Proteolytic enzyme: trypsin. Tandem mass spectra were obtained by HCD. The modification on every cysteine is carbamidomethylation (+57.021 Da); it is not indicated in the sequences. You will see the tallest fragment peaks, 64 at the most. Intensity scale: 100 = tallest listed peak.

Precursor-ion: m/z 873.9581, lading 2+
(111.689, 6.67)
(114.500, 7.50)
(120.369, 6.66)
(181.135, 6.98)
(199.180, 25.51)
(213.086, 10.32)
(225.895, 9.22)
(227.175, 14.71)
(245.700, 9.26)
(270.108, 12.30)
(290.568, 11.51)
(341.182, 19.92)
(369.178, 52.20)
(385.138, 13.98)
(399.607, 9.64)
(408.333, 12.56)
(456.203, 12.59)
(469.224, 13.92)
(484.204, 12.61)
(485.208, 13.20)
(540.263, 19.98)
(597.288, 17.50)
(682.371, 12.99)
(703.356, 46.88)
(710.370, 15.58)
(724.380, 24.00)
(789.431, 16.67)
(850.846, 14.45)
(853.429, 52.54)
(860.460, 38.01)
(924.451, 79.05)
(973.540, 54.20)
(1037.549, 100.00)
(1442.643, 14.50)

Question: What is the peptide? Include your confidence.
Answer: ILDPDGVLAEALAM(+15.99)FR
Conf.: very strong

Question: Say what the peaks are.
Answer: {"469.224": "y3", "540.263": "y4", "724.380": "y6", "853.429": "y7", "924.451": "y8", "1037.549": "y9", "703.356": "y13(2+)", "227.175": "b2", "710.370": "b7", "860.460": "y8-CH4SO", "973.540": "y9-CH4SO", "199.180": "a2", "213.086": "int(DP)", "270.108": "int(PDG)", "369.178": "int(PDGV)", "385.138": "int(DPDG)"}

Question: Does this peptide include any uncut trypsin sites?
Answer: Zero.

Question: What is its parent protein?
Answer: MORN repeat-containing protein 3 (MORN3, Q6PF18), residues 219 to 234.

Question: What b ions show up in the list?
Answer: b2 and b7.

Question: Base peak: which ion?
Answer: mz=1037.549; ion=y9; description=the last 9 residues (LAEALAMFR), charge 1+